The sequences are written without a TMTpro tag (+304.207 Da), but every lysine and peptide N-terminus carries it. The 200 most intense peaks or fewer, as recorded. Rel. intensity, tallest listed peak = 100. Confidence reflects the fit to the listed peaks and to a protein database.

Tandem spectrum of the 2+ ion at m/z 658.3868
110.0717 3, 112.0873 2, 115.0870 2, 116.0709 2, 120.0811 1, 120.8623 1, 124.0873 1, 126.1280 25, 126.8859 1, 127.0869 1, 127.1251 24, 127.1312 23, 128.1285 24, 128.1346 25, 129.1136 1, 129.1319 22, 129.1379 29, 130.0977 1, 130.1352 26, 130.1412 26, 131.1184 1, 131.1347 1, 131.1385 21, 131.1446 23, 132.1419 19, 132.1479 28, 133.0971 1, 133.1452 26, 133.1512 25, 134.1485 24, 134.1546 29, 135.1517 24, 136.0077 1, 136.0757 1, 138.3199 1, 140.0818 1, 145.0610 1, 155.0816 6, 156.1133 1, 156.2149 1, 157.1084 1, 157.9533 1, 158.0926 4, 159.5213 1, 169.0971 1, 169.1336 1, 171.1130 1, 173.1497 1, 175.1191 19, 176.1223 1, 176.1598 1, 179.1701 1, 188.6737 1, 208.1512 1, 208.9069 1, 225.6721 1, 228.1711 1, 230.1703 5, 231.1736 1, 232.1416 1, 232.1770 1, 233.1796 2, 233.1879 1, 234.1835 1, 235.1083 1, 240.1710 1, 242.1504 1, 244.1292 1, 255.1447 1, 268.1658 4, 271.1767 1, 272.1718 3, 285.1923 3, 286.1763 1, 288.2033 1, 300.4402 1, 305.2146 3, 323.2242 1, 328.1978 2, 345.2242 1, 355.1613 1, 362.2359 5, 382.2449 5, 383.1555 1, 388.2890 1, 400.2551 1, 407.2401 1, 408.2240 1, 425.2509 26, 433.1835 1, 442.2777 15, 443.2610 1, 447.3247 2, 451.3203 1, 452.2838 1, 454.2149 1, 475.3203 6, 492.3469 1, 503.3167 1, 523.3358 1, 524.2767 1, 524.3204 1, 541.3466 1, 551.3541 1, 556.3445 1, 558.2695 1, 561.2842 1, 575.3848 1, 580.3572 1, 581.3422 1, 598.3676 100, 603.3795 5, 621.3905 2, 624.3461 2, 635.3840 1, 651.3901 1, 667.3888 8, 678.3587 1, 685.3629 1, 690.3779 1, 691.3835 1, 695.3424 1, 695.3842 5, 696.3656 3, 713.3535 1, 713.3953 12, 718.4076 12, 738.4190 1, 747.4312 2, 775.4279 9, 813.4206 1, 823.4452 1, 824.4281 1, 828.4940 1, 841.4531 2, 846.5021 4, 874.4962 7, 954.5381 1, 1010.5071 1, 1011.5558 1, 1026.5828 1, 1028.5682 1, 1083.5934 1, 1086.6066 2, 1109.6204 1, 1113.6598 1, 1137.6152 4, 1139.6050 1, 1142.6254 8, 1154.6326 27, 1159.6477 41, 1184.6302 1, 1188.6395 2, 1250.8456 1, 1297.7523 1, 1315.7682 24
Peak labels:
112.0873	imm R-NH3
126.1280	tag reporter
127.0869	internal PG-CO
127.1251	tag reporter
127.1312	tag reporter
128.1285	tag reporter
128.1346	tag reporter
129.1136	imm R
129.1319	tag reporter
129.1379	tag reporter
130.1352	tag reporter
130.1412	tag reporter
131.1347	tag reporter
131.1385	tag reporter
131.1446	tag reporter
132.1419	tag reporter
132.1479	tag reporter
133.1452	tag reporter
133.1512	tag reporter
134.1485	tag reporter
134.1546	tag reporter
135.1517	tag reporter
155.0816	internal PG
157.1084	y1-H2O
158.0926	y1-NH3
171.1130	internal GL
175.1191	y1
176.1223	y1 isotope
242.1504	internal LQ
268.1658	internal PGL
271.1767	y5++
288.2033	y2
305.2146	intact tag
328.1978	y3-NH3
345.2242	y3
362.2359	b1
425.2509	y4-NH3
442.2777	y4
447.3247	a2
475.3203	b2
524.3204	y5-NH3
541.3466	y5
575.3848	a3
581.3422	y6-NH3
598.3676	y6
603.3795	b3
696.3656	y7-NH3
713.3953	y7
718.4076	b4
747.4312	a5
775.4279	b5
824.4281	y8-NH3
841.4531	y8
846.5021	a6
874.4962	b6
954.5381	y9
1028.5682	b8
1315.7682	precursor
Possible peptides:
* GLQN(deam)GVPGLR	99%
Monoisotopic mass: 1314.7580 Da | Intensity explained: 81% | Backbone bonds with an ion: 9 of 9 | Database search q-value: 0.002 | Neutral mass: 1314.759 Da | Residues whose order the peaks leave open: none

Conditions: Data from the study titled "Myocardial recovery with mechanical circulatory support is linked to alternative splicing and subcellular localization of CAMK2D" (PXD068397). Species sampled: Homo sapiens. The proteins had been digested by trypsin. The measurements were made on Q Exactive HF-X. These are deconvoluted peaks, so an ion of higher charge, the precursor included, can appear at its 1+ m/z.